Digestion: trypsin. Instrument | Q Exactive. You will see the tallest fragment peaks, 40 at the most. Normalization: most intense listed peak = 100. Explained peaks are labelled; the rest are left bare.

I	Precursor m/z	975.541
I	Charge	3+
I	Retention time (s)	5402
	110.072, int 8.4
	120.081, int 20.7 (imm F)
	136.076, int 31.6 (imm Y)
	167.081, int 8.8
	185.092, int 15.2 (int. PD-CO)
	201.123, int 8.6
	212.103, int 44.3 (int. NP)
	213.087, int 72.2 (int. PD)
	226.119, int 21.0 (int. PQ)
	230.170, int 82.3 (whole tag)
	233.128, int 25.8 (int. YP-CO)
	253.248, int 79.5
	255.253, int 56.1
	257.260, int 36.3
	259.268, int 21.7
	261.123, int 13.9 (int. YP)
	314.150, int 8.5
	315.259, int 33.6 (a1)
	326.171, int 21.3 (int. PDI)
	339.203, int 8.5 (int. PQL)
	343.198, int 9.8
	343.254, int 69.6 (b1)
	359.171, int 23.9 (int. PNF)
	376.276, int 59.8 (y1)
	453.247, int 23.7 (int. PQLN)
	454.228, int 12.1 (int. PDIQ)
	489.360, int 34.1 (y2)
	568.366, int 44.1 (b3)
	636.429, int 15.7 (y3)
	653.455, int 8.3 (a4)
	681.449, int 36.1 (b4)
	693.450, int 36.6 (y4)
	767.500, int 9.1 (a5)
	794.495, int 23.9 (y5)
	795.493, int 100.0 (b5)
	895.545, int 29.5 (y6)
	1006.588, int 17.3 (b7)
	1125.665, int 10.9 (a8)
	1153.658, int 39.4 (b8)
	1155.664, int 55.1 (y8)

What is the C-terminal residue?
Lysine (K)

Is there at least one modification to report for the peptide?
Yes. Present: a TMT 6/10/11-plex tag on the N-terminus and a TMT 6/10/11-plex tag on K21.

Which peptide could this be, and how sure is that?
(tmt)-IPQLNPNFYPDIQPYTTGFLK(tmt)
How sure: secure, 99%

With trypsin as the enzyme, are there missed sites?
Zero.